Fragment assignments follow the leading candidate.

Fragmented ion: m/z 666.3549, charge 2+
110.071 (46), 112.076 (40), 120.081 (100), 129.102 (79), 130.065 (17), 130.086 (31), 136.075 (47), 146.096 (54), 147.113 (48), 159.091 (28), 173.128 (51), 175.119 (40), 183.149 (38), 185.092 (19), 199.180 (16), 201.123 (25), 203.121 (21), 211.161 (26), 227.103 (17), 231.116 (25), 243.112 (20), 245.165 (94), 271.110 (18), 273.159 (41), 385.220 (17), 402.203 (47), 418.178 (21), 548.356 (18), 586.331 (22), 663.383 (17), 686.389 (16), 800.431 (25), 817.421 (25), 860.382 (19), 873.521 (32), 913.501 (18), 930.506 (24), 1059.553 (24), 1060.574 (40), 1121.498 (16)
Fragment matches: 110.071 = immonium H | 120.081 = immonium F | 129.102 = y1-H2O | 130.086 = y1-NH3 | 147.113 = y1 | 245.165 = a2 | 273.159 = b2 | 385.220 = y3 | 402.203 = b3 | 686.389 = y6 | 817.421 = y7 | 930.506 = y8 | 1059.553 = y9
Suggested sequence: (+26.02)-VFELMTSLHTK - more likely than not
Measured neutral mass: 1330.695 Da

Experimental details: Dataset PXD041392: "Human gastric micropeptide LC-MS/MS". The sample derives from Homo sapiens. The sample was digested using trypsin. Spectra were acquired by HCD fragmentation; the instrument was Orbitrap Fusion Lumos.